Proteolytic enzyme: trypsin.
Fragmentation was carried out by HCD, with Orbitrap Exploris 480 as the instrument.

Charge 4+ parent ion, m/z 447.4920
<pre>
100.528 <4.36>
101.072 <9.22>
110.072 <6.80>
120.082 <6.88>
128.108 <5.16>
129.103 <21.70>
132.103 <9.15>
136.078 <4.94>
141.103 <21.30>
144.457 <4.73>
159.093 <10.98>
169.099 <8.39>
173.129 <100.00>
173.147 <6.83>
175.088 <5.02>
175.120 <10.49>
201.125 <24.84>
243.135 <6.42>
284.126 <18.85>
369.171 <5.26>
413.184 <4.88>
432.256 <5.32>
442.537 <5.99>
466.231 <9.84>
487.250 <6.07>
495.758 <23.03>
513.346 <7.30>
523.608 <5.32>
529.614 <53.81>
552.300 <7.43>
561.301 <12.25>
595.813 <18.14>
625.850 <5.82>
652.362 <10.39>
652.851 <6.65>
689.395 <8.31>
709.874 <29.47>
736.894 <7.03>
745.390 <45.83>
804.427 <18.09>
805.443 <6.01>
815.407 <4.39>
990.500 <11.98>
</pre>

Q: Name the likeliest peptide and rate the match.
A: TVPADLSLWDKEKER (confidence 0.99)

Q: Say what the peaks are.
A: 141.103 = PA-CO internal | 159.093 = W immonium | 169.099 = PA internal | 173.129 = a2+ | 175.120 = y1+ | 201.125 = b2+ | 284.126 = PAD internal | 432.256 = y3+ | 466.231 = b5-H2O+ | 487.250 = y7-NH3++ | 495.758 = y7++ | 529.614 = y13+++ | 552.300 = y8++ | 561.301 = y4+ | 595.813 = y9++ | 652.362 = y10++ | 689.395 = y5+ | 709.874 = y11++ | 745.390 = y12++ | 804.427 = y6+ | 990.500 = y7+

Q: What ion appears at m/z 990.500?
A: That peak, m/z 990.500, is y7+: the last 7 residues (WDKEKER), charge 1+.

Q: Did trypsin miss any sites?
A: The count is 2, after K11 and K13.

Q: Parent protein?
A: Periplasmic chaperone PpiD (C3Y92_03140, A0A4P6HMG5, Solidesulfovibrio carbinolicus), residues 585 to 599.